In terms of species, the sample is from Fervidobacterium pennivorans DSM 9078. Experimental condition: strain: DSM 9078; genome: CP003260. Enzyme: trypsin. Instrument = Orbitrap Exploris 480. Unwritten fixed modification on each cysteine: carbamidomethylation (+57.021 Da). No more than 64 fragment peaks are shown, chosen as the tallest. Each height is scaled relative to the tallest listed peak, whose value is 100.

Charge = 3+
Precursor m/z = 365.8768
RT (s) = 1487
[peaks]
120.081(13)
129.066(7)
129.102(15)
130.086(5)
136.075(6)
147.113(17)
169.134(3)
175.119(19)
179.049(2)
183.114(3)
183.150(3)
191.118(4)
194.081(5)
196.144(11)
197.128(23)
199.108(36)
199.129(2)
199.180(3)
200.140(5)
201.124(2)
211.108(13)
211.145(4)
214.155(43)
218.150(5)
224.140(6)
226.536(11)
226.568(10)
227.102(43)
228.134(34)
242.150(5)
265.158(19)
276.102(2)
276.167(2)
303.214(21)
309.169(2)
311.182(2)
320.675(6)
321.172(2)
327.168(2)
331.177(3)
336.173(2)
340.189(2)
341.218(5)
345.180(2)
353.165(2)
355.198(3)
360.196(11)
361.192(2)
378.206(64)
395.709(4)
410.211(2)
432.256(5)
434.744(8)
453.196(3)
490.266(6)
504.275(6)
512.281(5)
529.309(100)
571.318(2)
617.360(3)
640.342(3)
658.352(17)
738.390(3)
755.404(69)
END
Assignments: y(1) = 175.119 | y(2) = 303.214 | y(3) = 432.256 | y(4) = 529.309 | y(4)^2 = 265.158 | y(5) = 658.352 | y(6) = 755.404 | y(6)^2 = 378.206 | y(7)^2 = 434.744 | b(2) = 228.134 | b(3) = 341.218 | y(4)-NH3 = 512.281 | y(5)-H2O = 640.342 | y(5)-H2O^2 = 320.675 | y(8)-NH3^2 = 490.266 | b(2)-NH3 = 211.108 | a(2) = 200.140 | int(IP-CO) = 183.150 | int(PE-CO) = 199.108 | int(IP) = 211.145 | int(QI-CO) = 214.155 | int(PE) = 227.102 | int(QI) = 242.150 | int(IPE) = 340.189 | int(PEK) = 355.198 | int(PEPE) = 453.196
Peptide matches: {"VQIPEPEKR": "99%"}
Formula: C48H82N14O15
Theoretical neutral mass: 1094.6084 Da
Mass error: +0.1 ppm
Share of listed intensity explained: 72%
Cleavages seen: 7 of 8
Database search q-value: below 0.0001
Species: Fervidobacterium pennivorans
Precursor neutral mass: 1094.609 Da